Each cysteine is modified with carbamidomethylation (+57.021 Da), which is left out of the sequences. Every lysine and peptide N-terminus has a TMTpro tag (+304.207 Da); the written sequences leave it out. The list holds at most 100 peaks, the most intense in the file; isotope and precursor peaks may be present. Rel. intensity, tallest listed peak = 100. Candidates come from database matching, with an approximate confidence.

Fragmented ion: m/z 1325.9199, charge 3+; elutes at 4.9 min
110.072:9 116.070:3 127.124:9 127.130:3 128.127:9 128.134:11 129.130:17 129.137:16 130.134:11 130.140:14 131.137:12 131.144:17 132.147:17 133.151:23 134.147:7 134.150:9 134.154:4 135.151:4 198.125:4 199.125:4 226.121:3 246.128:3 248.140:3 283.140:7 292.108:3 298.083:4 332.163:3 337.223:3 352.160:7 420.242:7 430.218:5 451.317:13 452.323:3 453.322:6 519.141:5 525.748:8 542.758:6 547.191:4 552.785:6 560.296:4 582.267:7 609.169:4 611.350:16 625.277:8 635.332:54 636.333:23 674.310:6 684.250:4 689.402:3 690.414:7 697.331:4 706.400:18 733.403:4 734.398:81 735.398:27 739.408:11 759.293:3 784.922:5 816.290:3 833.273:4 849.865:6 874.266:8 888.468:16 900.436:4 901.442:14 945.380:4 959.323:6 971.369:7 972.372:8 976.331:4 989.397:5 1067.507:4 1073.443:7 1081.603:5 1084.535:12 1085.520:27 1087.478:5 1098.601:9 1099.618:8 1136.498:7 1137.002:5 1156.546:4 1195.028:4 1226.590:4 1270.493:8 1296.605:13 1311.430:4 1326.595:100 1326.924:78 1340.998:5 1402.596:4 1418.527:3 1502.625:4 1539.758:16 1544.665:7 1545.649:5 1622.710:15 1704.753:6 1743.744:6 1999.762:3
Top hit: DSQVPGPIGCNCDPQGSVSSQCDAAGQCQCK, fairly high, 90%
Chemical formula: C145[13C]14H257N45[15N]4O59S5
Error: -4.8 ppm
Bond coverage: 11 of 30
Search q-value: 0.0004
Protein: Basement membrane-specific heparan sulfate proteoglycan core protein (HSPG2, P98160)
Measured neutral mass: 3974.738 Da
Peak labels: 127.12 tag reporter | 127.13 tag reporter | 128.13 tag reporter | 128.13 tag reporter | 129.13 tag reporter | 129.14 tag reporter | 130.13 tag reporter | 130.14 tag reporter | 131.14 tag reporter | 131.14 tag reporter | 132.15 tag reporter | 133.15 tag reporter | 134.15 tag reporter | 134.15 tag reporter | 134.15 tag reporter | 135.15 tag reporter | 283.14 internal PQG | 420.24 b(1) | 451.32 y(1) | 452.32 y(1) isotope | 542.76 y(6)++ | 582.27 internal PGPIGC | 611.35 y(2) | 635.33 b(3) | 636.33 b(3) isotope | 706.40 a(4) | 734.40 b(4) | 735.40 b(4) isotope | 739.41 y(3) | 849.87 y(12)-H2O++ | 888.47 b(6) | 1067.51 y(6)-NH3 | 1081.60 b(8)-NH3 | 1084.54 y(6) | 1098.60 b(8) | 1136.50 y(18)++ | 1137.00 y(18)++ isotope | 1226.59 y(8) | 1544.67 y(25)++ | 1704.75 b(13)

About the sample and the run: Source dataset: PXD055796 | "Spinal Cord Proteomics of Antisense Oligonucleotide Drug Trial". The material is from Homo sapiens. The sample: run type: fraction series; material: spinal cord tissue; extract: high-pH reversed-phase peptide fraction; fraction: 57. Digest: trypsin. Note that the data were acquired on Orbitrap Astral with HCD fragmentation.